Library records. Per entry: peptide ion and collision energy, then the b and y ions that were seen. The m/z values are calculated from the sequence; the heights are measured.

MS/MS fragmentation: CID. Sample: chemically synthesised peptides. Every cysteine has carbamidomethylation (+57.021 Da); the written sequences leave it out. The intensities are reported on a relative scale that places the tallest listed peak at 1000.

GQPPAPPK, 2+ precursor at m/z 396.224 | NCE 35
147.113[2] (y1)
186.087[408] (b2)
244.166[4] (y2)
255.158[1] (y5 2+)
283.140[11] (b3)
303.684[408] (y6 2+)
341.218[14] (y3)
367.713[9] (y7 2+)
380.193[7] (b4)
412.255[1] (y4)
451.230[16] (b5)
509.308[23] (y5)
548.283[2] (b6)
606.361[1000] (y6)
645.336[3] (b7)

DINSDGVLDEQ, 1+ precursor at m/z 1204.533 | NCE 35
343.161[3] (b3)
391.146[9] (y3)
430.193[21] (b4)
504.230[49] (y4)
545.220[41] (b5)
602.242[49] (b6)
603.298[35] (y5)
660.320[120] (y6)
701.310[634] (b7)
775.347[81] (y7)
814.394[554] (b8)
862.379[121] (y8)
929.421[329] (b9)
976.422[251] (y9)
1058.464[1000] (b10)
1089.506[17] (y10)

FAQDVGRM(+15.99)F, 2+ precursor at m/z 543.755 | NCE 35
166.086[16] (y1)
219.113[119] (b2)
313.122[92] (y2)
313.160[92] (y5 2+)
347.171[146] (b3)
387.698[18] (b7 2+)
434.703[542] (y7 2+)
461.216[284] (b8 2+)
462.198[347] (b4)
469.223[88] (y3)
470.221[90] (y8 2+)
526.244[1000] (y4)
561.267[279] (b5)
618.288[29] (b6)
625.313[297] (y5)
740.340[478] (y6)
774.389[130] (b7)
868.398[197] (y7)
921.425[31] (b8)
939.435[38] (y8)

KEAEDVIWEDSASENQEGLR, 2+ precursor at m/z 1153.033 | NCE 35
329.182[3] (b3)
345.224[29] (y3)
458.225[19] (b4)
474.267[27] (y4)
573.251[100] (b5)
602.326[27] (y5)
603.273[4] (y11 2+)
608.280[1] (b10 2+)
672.320[105] (b6)
687.315[4] (b12 2+)
716.369[159] (y6)
785.404[303] (b7)
795.352[3] (b14 2+)
817.376[3] (y14 2+)
845.411[84] (y7)
852.373[5] (b15 2+)
916.403[8] (b16 2+)
924.424[5] (y16 2+)
932.443[275] (y8)
971.483[172] (b8)
980.924[4] (b17 2+)
1003.480[139] (y9)
1009.435[2] (b18 2+)
1024.464[8] (y18 2+)
1065.977[10] (b19 2+)
1090.512[695] (y10)
1100.526[190] (b9)
1205.539[419] (y11)
1215.553[335] (b10)
1302.585[49] (b11)
1334.582[378] (y12)
1373.622[112] (b12)
1460.654[27] (b13)
1520.661[1000] (y13)
1589.697[61] (b14)
1633.745[340] (y14)
1703.740[21] (b15)
1732.814[166] (y15)
1831.798[16] (b16)
1847.841[59] (y16)
1960.841[38] (b17)
1976.883[20] (y17)

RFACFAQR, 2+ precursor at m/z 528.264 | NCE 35
175.119[397] (y1)
261.145[5] (y4 2+)
268.126[89] (b4 2+)
303.178[47] (y2)
304.177[50] (b2)
341.160[60] (y5 2+)
341.660[60] (b5 2+)
374.215[80] (y3)
375.214[117] (b3)
376.679[21] (y6 2+)
377.179[69] (b6 2+)
441.208[10] (b7 2+)
450.213[16] (y7 2+)
521.283[185] (y4)
535.245[249] (b4)
681.314[191] (y5)
682.313[606] (b5)
752.351[559] (y6)
753.350[1000] (b6)
881.409[979] (b7)
899.419[947] (y7)

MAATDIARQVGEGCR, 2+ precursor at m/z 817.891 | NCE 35
274.122[27] (b3)
335.150[8] (y2)
375.170[47] (b4)
392.171[241] (y3)
403.185[13] (y7 2+)
481.235[25] (y8 2+)
490.197[31] (b5)
516.754[29] (y9 2+)
521.214[32] (y4)
529.277[18] (b10 2+)
573.296[1000] (y10 2+)
578.235[187] (y5)
603.281[34] (b6)
622.309[46] (b12 2+)
630.809[44] (y11 2+)
674.318[26] (b7)
677.304[124] (y6)
681.333[45] (y12 2+)
716.852[80] (y13 2+)
752.370[62] (y14 2+)
805.362[156] (y7)
830.419[47] (b8)
958.477[47] (b9)
961.463[8] (y8)
1032.500[6] (y9)
1057.546[160] (b10)
1114.567[88] (b11)
1145.584[5] (y10)
1243.610[353] (b12)
1260.611[5] (y11)
1300.631[34] (b13)
1361.659[5] (y12)
1460.662[44] (b14)
1503.733[4] (y14)

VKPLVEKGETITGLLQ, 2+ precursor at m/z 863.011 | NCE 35
260.160[38] (y2)
325.223[1] (b3)
373.245[7] (y3)
426.271[2] (b8 2+)
430.266[23] (y4)
438.307[17] (b4)
531.314[103] (y5)
537.376[24] (b5)
541.316[5] (b10 2+)
597.858[12] (b11 2+)
644.361[26] (y12 2+)
644.398[26] (y6)
648.382[12] (b12 2+)
666.419[35] (b6)
676.893[74] (b13 2+)
700.903[1] (y13 2+)
733.435[329] (b14 2+)
745.445[47] (y7)
749.430[494] (y14 2+)
789.977[1000] (b15 2+)
794.513[59] (b7)
813.477[31] (y15 2+)
851.535[6] (b8)
874.488[4] (y8)
931.509[35] (y9)
980.578[75] (b9)
1059.604[45] (y10)
1081.625[40] (b10)
1188.647[69] (y11)
1194.709[190] (b11)
1287.715[36] (y12)
1295.757[78] (b12)
1352.778[128] (b13)
1400.800[7] (y13)
1465.862[104] (b14)
1497.852[151] (y14)
1578.947[31] (b15)